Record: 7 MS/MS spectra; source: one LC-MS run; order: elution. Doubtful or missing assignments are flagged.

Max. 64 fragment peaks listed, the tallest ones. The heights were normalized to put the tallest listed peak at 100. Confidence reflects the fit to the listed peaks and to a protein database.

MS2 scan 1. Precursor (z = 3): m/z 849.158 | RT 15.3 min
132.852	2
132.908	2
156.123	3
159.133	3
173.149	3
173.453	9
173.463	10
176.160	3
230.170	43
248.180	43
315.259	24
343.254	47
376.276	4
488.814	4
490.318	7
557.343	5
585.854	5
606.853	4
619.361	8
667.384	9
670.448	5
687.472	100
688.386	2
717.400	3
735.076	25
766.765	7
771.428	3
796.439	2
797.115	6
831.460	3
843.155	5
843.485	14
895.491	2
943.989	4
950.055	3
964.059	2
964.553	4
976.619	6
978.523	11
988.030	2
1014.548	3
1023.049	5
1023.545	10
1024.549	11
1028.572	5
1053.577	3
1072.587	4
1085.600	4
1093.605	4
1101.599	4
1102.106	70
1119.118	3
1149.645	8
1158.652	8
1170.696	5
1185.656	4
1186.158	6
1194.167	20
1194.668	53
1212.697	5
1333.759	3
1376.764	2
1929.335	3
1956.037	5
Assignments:
  230.170 whole tag
  843.485 prec-NH3+++
  619.361 y3
  490.318 y2
  976.619 y4
  557.343 y5++
  843.155 prec-H2O+++
  1028.572 b12++
  376.276 y1
  488.814 y4++
  964.553 b11++ isotope
  1085.600 b13++
  964.059 b11++
ID: (+229.16)-N(+0.98)M(+15.99)QK(+229.16)EAIAAHK(+229.16)ENK(+229.16)
Reliability: weak, 40%
Other candidates: (+229.16)-NM(+15.99)Q(+0.98)K(+229.16)EAIAAHK(+229.16)ENK(+229.16) (very weak, 15%)
The doubt is over which residue is modified.

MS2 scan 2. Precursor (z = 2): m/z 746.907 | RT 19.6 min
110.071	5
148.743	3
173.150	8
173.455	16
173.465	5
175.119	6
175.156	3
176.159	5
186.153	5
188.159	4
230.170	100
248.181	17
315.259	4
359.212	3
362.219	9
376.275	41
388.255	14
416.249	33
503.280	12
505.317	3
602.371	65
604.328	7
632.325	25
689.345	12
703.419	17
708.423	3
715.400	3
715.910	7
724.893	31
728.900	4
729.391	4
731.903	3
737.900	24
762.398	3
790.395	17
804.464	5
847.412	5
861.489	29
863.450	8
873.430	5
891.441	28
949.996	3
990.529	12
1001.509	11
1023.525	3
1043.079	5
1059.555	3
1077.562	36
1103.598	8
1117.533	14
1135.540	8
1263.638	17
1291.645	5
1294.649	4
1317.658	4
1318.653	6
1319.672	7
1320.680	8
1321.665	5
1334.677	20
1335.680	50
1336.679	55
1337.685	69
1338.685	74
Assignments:
  230.170 whole tag
  602.371 y3
  376.275 y1
  1077.562 y8
  416.249 b1
  861.489 y6
  891.441 b6
  632.325 b3
  737.900 prec-H2O++
  703.419 y4
  790.395 b5
  1117.533 b8
  388.255 a1
  990.529 y7
  503.280 b2
  689.345 b4
  863.450 a6
  604.328 a3
  804.464 y5
  873.430 b6-H2O
  505.317 y2
  762.398 a5
  1059.555 y8-H2O
ID: (+229.16)-WSEGTTPQ(+0.98)K(+229.16)
Reliability: very strong, 99%

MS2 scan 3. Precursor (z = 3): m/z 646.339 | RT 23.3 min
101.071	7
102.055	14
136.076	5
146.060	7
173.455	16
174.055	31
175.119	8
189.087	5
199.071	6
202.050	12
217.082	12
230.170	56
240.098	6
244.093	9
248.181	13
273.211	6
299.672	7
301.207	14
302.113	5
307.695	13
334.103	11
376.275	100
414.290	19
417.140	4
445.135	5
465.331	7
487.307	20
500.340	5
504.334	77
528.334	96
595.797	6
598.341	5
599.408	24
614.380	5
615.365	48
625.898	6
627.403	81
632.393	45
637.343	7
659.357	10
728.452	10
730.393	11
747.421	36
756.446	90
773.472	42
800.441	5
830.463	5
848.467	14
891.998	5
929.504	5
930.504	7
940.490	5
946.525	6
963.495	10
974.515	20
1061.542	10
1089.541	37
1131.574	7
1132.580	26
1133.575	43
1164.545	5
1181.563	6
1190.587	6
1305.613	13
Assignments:
  376.275 y1
  528.334 b3
  756.446 b5
  627.403 b4
  504.334 y2
  230.170 whole tag
  615.365 y3-NH3
  632.393 y3
  1089.541 b7
  747.421 y4
  599.408 a4
  974.515 b6
  487.307 y2-NH3
  414.290 b2
  301.207 b1
  848.467 y5
  102.055 Imm-E
  1305.613 b9
  217.082 int. DT
  730.393 y4-NH3
  334.103 int. W(+31.99)D
  1061.542 a7
  963.495 y6
  728.452 a5
  244.093 int. DQ
  101.071 Imm-Q
  946.525 a6
  1181.563 y7
  1190.587 b8
  273.211 a1
  199.071 int. DT-H2O
  830.463 y5-H2O
  189.087 int. DT-CO
  500.340 a3
  614.380 y3-H2O
  1164.545 y7-NH3
ID: (+229.16)-ALNVEW(+31.99)DTDQQK(+229.16)
Reliability: strong, 90%

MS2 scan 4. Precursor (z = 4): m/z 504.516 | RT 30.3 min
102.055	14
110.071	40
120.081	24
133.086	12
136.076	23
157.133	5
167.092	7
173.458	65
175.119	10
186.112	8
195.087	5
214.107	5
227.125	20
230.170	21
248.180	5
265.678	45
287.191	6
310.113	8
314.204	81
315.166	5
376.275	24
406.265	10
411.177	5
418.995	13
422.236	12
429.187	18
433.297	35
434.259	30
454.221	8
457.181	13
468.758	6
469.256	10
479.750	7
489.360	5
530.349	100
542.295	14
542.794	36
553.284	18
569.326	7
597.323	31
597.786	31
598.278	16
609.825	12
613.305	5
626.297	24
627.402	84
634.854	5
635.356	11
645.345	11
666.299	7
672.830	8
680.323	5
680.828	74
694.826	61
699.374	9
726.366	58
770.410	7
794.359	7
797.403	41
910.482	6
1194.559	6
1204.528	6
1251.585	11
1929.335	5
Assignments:
  530.349 y3
  627.402 y4
  314.204 y4++
  694.826 b10++
  726.366 b4
  265.678 y3++
  797.403 b5
  110.071 Imm-H
  433.297 y2
  597.323 b3
  434.259 b2
  120.081 Imm-F
  376.275 y1
  136.076 Imm-Y
  230.170 whole tag
  553.284 y8++
  102.055 Imm-E
  609.825 y9++
  1251.585 b9
  645.345 y10++
  406.265 a2
  569.326 a3
  167.092 int. GH-CO
  479.750 y7++
  287.191 b1
  1194.559 b8
  910.482 b6
  195.087 int. GH
ID: (+229.16)-GFYEALFDGHPPGK(+229.16) plus a sodium ion in place of a proton (+21.982 Da), site not determined
Reliability: strong, 90%

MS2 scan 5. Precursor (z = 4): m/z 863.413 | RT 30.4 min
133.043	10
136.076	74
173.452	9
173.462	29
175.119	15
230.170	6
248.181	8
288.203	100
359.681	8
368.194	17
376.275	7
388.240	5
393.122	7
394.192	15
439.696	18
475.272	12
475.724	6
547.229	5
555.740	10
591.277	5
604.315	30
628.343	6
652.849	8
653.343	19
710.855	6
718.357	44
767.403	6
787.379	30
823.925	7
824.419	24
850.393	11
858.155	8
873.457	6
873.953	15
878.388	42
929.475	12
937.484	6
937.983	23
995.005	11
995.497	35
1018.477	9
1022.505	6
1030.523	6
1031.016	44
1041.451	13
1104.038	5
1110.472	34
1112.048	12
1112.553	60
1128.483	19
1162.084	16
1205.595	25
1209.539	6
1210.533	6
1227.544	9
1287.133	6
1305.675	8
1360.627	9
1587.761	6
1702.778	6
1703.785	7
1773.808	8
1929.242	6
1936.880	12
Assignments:
  288.203 y2
  136.076 Imm-Y
  1112.553 y18++
  718.357 b5
  1031.016 y17++
  878.388 b6
  995.497 y16++
  1110.472 b8-H2O
  604.315 b4
  1205.595 y20++
  824.419 y13++
  937.983 y15++
  653.343 y10++
  1128.483 b8
  1162.084 y19++
  175.119 y1
  873.953 y14++
  1041.451 b7
  929.475 y15-NH3++
  475.272 b3
  850.393 a6
  133.043 Imm-C(cam)
  1227.544 b9
  1305.675 y10
  628.343 y5
  1287.133 y21++
  1210.533 b9-NH3
  767.403 y12++
  1022.505 y17-NH3++
  230.170 whole tag
  710.855 y11++
  1209.539 b9-H2O
  1104.038 y18-NH3++
  388.240 b2
ID: (+229.16)-ASSENC(+57.02)YSVYADQVNIDYLMNRPQN(+0.98)LR
Reliability: strong, 95%

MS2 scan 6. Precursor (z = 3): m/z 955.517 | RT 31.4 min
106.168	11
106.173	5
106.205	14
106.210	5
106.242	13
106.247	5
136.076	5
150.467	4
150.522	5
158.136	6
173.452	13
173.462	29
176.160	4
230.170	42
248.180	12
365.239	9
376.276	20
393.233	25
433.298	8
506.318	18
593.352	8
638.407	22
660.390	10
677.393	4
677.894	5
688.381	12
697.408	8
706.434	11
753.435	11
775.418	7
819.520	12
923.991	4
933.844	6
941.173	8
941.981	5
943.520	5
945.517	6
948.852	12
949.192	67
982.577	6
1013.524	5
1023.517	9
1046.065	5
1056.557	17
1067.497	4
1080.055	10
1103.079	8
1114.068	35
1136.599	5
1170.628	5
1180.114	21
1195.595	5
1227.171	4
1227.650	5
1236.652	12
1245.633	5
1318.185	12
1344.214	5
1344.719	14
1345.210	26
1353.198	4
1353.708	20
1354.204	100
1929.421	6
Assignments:
  230.170 whole tag
  1114.068 b15++
  393.233 b1
  638.407 y3
  1180.114 y16++
  376.276 y1
  506.318 b2
  1056.557 b14++
  1236.652 y17++
  819.520 b5
  753.435 y4
  706.434 b4
  1080.055 y14++
  1023.517 y13++
  365.239 a1
  593.352 b3
  982.577 b6
  1136.599 y15++
  677.894 y8++ isotope
  1195.595 b16++
  941.981 y12++
  136.076 Imm-Y
  1227.650 y17-H2O++
  677.393 y8++
ID: (+229.16)-YISLIYTNYEAGK(+229.16)DDYVK(+229.16) with a sodium ion in place of a proton (+21.982 Da) (unlocalised)
Reliability: strong, 90%

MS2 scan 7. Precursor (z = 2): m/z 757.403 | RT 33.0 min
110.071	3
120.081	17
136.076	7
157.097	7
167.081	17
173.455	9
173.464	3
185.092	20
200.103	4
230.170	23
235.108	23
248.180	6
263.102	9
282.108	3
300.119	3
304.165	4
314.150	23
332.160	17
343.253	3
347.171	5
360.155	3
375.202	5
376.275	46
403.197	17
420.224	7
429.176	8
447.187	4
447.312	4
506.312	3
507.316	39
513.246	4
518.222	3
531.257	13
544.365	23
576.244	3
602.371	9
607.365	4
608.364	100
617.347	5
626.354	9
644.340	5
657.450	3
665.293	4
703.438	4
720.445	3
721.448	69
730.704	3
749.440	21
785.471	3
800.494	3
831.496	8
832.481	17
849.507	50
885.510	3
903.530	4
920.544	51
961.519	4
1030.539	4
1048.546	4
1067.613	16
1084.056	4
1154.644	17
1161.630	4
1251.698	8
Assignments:
  608.364 y3
  721.448 y4
  920.544 y6
  849.507 y5
  376.275 y1
  507.316 y2
  230.170 whole tag
  235.108 a2
  185.092 int. PS
  332.160 a3
  403.197 int. PSFA
  832.481 y5-NH3
  1154.644 y8
  120.081 Imm-F
  167.081 int. PS-H2O
  1067.613 y7
  531.257 int. PSFAQ
  263.102 b2
  626.354 y9++
  429.176 b4-H2O
  1251.698 y9
  831.496 y5-H2O
  157.097 int. PS-CO
  347.171 int. FAQ
  644.340 int. PSFAQL
  617.347 y9-H2O++
  200.103 int. AQ
  703.438 y4-H2O
  447.187 b4
  665.293 b6
  576.244 b5-H2O
  360.155 b3
ID: DFPSFAQLTMK(+229.16)
Reliability: very strong, 99%

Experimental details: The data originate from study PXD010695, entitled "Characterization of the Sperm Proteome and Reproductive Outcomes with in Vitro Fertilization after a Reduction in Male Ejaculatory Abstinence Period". Species of origin: Homo sapiens. The study asks why semen from a short ejaculatory abstinence gives better sperm quality and IVF outcomes. Normal men gave a semen sample after 3–7 days of abstinence and a second one after 1–3 hours, and sperm proteomes and protein lysine modifications were compared between the two abstinence periods. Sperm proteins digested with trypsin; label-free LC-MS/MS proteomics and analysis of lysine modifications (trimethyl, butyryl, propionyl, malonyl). Experimental condition: material: sperm from semen; clinical group: normal. Proteins were subjected to digestion with trypsin. Run on Orbitrap Fusion, fragmented with HCD.